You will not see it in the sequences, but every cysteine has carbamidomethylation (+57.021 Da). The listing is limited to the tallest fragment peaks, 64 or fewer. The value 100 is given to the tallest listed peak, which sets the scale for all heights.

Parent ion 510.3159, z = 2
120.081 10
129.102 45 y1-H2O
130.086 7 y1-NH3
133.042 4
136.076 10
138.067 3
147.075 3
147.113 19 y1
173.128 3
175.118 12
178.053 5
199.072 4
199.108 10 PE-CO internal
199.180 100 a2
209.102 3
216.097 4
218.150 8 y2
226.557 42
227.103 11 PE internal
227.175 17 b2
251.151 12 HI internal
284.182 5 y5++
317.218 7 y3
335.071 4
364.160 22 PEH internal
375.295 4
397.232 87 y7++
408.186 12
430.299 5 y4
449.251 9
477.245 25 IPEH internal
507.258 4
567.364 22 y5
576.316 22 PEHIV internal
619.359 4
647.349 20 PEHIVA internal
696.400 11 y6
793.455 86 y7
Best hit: IIPEHIVAK (confident)
Modifications: none | Theoretical neutral mass: 1018.6175 Da | Precursor error: -0.3 ppm | Share of listed intensity explained: 79% | Backbone bonds with an ion: 7 of 8 | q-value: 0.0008 | Species: Fervidobacterium pennivorans | Measured neutral mass: 1018.617 Da | Residues the ladder does not order: none

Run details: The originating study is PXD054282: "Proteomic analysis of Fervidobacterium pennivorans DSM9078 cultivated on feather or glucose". The sample was prepared from Fervidobacterium pennivorans DSM 9078. The peptides result from digestion with trypsin. Instrument used: Orbitrap Exploris 480.